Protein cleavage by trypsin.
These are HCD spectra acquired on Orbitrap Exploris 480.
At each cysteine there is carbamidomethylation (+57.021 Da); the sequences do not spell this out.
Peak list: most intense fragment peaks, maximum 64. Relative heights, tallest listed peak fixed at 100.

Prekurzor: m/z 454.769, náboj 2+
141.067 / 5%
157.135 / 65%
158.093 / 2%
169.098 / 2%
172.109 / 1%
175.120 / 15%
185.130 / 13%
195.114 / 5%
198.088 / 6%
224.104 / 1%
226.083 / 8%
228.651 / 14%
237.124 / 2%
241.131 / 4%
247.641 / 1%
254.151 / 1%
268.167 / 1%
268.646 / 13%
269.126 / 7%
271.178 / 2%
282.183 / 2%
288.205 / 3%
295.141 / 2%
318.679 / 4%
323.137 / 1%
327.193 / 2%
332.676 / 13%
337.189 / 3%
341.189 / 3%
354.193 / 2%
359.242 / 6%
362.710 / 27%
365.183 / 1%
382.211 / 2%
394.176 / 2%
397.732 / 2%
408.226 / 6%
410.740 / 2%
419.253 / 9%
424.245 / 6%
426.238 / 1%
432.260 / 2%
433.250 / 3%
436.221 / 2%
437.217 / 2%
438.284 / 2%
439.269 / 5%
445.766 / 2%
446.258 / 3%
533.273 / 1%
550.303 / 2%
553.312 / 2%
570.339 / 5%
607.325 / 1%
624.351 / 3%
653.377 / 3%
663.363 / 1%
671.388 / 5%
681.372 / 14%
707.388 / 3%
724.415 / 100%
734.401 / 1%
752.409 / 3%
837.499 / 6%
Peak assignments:
157.135	a2
158.093	y1-NH3
169.098	internal PA
175.120	y1
185.130	b2
198.088	internal T[-18.0106]N
228.651	y4++
268.167	internal LAT[-18.0106]
269.126	internal AT[-18.0106]N
271.178	y2-NH3
282.183	internal PAL
288.205	y2
295.141	internal T[-18.0106]NP
318.679	y6-NH3++
327.193	y6++
359.242	y3
362.710	y7++
382.211	internal LAT[-18.0106]N
410.740	y8-NH3++
419.253	y8++
436.221	b5-NH3
438.284	y4-H2O
439.269	y4-NH3
445.766	precursor-H2O++
446.258	precursor-NH3++
533.273	b6-NH3
550.303	b6
553.312	y5-NH3
570.339	y5
653.377	y6
707.388	y7-NH3
724.415	y7
837.499	y8
Hits: {"ALAT[-18.0106]NPALR": "leaning, 80%"}
Measured neutral mass: 907.523 Da